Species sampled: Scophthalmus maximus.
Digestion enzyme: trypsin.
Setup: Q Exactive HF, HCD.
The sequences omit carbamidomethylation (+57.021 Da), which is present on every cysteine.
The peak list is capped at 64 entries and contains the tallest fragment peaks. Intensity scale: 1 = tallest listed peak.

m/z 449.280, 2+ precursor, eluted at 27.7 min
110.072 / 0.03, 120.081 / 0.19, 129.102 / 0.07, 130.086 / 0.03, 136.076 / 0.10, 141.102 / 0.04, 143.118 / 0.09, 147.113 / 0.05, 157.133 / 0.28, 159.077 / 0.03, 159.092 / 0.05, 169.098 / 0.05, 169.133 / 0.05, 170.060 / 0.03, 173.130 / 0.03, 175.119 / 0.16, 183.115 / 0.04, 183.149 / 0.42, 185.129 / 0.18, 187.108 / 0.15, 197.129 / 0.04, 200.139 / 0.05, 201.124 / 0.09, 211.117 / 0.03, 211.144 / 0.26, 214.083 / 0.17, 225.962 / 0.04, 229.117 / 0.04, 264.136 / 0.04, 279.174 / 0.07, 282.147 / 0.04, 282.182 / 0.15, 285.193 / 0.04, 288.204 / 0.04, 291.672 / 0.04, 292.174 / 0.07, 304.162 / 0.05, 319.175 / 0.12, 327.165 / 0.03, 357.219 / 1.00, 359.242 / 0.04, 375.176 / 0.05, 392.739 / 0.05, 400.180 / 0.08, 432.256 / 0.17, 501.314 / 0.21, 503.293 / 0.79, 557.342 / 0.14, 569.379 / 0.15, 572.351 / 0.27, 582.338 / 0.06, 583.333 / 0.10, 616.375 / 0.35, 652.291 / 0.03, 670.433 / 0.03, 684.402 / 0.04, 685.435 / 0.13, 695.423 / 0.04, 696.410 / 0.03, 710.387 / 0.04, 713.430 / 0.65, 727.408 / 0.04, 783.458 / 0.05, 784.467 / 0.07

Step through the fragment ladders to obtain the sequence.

With m/z 449.280 and charge 2+, the precursor has a neutral mass of 896.545 Da.

y ladder as read from the C-terminus, with water plus a proton (19.018) as the base:
y1 175.119: +156.101 = R
y3 319.175: +144.056 = perhaps G + S (order unknown)
y4 432.256: +113.081 = L/I
y5 503.293: +71.037 = A
y6 616.375: +113.082 = L/I
y7 713.430: +97.055 = P
y8 784.467: +71.037 = A
From the final y ion to the whole peptide (MH+): 113.09 = L/I

The b-ion series, read from the N-terminus, with a start of 1.007 (one proton):
b2 185.129: +184.122 = perhaps A + L/I (order unknown)
b3 282.182: +97.053 = P

These singly charged ions give only part of the sequence: LAPLAL(144.056 Da)R. Leu and Ile weigh the same, so both are written L.

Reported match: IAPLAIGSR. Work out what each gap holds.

144.056 = GS (calculated 144.053)
Calculated mass 896.544 Da; observed 896.545 Da.

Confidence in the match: firm, 99%
Fragment assignments: 357.219 y7²⁺; 503.293 y5; 713.430 y7; 183.149 int(PL-CO); 616.375 y6; 157.133 a2; 211.144 int(PL); 185.129 b2; 432.256 y4; 175.119 y1; 282.182 b3; 319.175 y3; 784.467 y8; 392.739 y8²⁺; 169.098 int(AP); 141.102 int(AP-CO); 695.423 y7-H2O; 696.410 y7-NH3